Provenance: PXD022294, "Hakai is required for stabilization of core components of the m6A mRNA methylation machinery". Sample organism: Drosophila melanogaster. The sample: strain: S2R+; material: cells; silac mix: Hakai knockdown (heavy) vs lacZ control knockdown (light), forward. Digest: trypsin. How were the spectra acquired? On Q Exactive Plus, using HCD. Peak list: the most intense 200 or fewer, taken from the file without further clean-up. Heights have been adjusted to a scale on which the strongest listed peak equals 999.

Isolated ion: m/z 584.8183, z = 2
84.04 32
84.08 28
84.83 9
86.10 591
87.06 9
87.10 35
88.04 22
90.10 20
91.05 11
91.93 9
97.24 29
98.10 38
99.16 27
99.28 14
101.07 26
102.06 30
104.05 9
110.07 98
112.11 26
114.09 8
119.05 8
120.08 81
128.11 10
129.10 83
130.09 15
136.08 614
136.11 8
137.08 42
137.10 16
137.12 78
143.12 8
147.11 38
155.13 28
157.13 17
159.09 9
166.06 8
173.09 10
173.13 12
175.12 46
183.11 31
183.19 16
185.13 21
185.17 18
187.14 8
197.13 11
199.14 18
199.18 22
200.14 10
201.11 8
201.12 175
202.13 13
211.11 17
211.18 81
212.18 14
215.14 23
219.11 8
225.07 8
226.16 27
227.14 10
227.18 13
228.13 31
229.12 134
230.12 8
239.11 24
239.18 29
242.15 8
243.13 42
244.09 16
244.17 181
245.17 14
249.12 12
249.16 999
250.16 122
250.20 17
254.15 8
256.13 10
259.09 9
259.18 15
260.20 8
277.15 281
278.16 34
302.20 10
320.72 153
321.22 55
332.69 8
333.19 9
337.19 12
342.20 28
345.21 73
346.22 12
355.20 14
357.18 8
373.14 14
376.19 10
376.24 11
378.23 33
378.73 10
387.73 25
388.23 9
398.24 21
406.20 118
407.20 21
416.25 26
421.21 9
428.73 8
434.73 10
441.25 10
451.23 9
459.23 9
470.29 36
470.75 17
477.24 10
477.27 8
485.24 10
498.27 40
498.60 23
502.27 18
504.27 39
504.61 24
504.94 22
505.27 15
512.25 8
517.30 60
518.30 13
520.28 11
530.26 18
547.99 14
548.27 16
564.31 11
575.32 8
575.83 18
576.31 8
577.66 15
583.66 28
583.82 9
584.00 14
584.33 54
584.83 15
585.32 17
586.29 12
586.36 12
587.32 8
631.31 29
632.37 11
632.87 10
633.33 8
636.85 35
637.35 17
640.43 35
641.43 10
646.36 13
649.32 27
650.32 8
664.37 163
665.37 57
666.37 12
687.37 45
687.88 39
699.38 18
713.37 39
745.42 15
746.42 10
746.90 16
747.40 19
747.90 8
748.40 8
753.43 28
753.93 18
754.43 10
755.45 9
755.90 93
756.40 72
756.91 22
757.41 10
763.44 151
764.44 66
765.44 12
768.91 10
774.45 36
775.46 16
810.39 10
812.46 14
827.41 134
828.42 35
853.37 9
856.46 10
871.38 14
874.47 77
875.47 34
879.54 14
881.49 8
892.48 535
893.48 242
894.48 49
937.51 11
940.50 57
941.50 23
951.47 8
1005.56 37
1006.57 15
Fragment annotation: {"84.04": "immonium E-18", "84.08": "immonium K-17", "86.10": "immonium L/I", "87.10": "immonium L/I isotope", "102.06": "immonium E", "120.08": "immonium F", "129.10": "y1-18", "130.09": "y1-17", "136.08": "immonium Y", "137.08": "immonium Y isotope", "147.11": "y1", "173.09": "int. TA", "201.12": "int. EV-28", "202.13": "int. EV-28 isotope", "211.11": "int. EV-18", "215.14": "int. IE-28", "226.16": "y2-18", "227.14": "y2-17", "229.12": "int. EV", "230.12": "int. EV isotope", "243.13": "int. IE", "244.17": "y2", "245.17": "y2 isotope", "249.12": "int. FT", "249.16": "a2", "250.16": "a2 isotope", "277.15": "b2", "278.16": "b2 isotope", "332.69": "y6^2", "342.20": "int. IEV", "345.21": "y3", "346.22": "y3 isotope", "376.19": "int. EVF", "398.24": "y4-18", "406.20": "b3", "407.20": "b3 isotope", "416.25": "y4", "421.21": "int. FTAT", "477.24": "int. EVFT", "477.27": "a4", "505.27": "b4", "517.30": "y5", "518.30": "y5 isotope", "646.36": "y6-18", "664.37": "y6", "665.37": "y6 isotope", "666.37": "y6 2nd isotope", "745.42": "y7-18", "746.42": "y7-18 isotope", "763.44": "y7", "764.44": "y7 isotope", "765.44": "y7 2nd isotope", "874.47": "y8-18", "875.47": "y8-18 isotope", "892.48": "y8", "893.48": "y8 isotope", "894.48": "y8 2nd isotope", "1005.56": "y9", "1006.57": "y9 isotope"}
Proposed sequence: YIEVFTATPK
Estimated probability: 99%
Modifications: none; Chemical formula: C56H85N11O16; Calculated monoisotopic mass: 1167.6176 Da; Explained intensity: 65%; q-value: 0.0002; Protein: Glorund, isoform D (glo, A0ACD4DAT6); Species: Drosophila melanogaster; Measured neutral mass: 1167.622 Da